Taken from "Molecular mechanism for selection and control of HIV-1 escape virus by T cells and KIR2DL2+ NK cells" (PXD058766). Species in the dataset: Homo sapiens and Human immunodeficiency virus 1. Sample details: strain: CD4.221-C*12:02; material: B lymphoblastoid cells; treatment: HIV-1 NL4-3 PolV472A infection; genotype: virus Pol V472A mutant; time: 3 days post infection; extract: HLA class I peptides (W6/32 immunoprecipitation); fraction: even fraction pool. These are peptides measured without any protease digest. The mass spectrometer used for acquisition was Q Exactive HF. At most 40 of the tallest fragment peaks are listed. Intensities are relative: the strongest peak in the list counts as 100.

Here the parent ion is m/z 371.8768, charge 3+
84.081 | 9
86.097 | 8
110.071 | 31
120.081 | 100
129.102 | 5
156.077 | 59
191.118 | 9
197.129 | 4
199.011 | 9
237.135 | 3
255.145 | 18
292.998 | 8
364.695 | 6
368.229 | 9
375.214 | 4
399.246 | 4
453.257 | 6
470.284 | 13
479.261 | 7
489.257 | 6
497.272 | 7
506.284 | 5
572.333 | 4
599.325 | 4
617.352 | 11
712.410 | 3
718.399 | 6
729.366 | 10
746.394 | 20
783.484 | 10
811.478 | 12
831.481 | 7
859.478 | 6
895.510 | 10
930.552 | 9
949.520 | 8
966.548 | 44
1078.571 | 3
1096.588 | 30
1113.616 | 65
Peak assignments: 84.081 imm(K-NH3) | 86.097 imm(L/I) | 110.071 imm(H) | 120.081 imm(F) | 156.077 y1 | 191.118 a2 | 237.135 y2-H2O | 255.145 y2 | 364.695 b6-H2O^2+ | 368.229 y3 | 375.214 b3 | 399.246 internal RNK | 470.284 internal ARNK | 479.261 y4-H2O | 489.257 b4 | 497.272 y4 | 617.352 b5 | 718.399 a6 | 729.366 b6-NH3 | 746.394 b6 | 831.481 a7 | 859.478 b7 | 895.510 y7 | 949.520 y8-NH3 | 966.548 y8 | 1113.616 precursor
Rank 1: FARNKEIVH
Probability: 0.99
Formula: C50H80N16O13; Calculated mass: 1112.6091 Da; Intensity explained: 81%; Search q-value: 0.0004; Species: Homo sapiens; Neutral mass: 1112.609 Da; Residues whose order the peaks leave open: none